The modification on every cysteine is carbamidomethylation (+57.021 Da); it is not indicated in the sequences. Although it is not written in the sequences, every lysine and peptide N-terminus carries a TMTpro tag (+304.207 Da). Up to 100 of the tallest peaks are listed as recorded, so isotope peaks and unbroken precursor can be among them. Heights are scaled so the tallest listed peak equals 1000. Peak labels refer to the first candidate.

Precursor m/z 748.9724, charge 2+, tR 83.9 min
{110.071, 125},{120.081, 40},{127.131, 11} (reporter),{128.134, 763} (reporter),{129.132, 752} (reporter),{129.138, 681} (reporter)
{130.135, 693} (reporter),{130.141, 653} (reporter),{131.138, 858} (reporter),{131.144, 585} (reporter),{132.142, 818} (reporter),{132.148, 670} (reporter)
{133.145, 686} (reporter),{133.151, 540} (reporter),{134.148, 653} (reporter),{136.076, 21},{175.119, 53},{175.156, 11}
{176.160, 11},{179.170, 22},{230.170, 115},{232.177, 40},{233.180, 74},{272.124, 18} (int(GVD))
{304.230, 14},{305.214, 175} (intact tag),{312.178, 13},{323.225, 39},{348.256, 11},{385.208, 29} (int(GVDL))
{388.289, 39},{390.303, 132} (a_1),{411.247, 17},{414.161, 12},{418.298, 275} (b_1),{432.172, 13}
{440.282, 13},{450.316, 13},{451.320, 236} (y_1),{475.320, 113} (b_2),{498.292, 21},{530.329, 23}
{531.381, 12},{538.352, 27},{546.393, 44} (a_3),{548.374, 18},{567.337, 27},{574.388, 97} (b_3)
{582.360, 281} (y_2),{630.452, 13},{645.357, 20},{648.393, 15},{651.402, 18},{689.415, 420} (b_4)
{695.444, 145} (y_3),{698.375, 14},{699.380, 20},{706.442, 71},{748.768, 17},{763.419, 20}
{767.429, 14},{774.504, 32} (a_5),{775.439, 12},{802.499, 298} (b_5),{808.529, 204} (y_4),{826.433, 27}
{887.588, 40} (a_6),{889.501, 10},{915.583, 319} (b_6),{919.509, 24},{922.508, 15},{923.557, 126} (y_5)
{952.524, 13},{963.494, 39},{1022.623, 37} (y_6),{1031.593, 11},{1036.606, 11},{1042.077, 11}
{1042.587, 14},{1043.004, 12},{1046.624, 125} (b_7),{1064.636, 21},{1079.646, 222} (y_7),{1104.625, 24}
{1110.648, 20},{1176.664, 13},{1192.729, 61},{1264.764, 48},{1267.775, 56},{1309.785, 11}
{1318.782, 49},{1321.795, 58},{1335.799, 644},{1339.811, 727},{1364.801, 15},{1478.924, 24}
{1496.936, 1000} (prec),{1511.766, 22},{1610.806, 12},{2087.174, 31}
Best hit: IGVDLIMK
Conf.: confident
Other candidates: nothing close
Molecular formula: C56[13C]14H123N11[15N]4O17S | Precursor error: +0.6 ppm | Matched intensity: 81% | Taxon: Rattus norvegicus | Measured neutral mass: 1495.930 Da | Order not fixed by the main ion series: none

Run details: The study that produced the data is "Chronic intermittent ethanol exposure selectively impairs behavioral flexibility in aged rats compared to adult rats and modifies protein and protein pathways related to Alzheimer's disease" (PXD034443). The sample was taken from Rattus norvegicus. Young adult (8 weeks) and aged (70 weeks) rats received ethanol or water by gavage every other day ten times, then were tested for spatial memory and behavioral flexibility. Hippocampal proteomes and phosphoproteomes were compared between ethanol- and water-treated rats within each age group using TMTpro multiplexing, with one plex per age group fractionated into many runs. The sample: material: hippocampus; time: aged (70 weeks old at start); tmt mix: ethanol gavage and water gavage rats; fraction: 16. The digesting enzyme was trypsin. Instrument of acquisition: Q Exactive HF.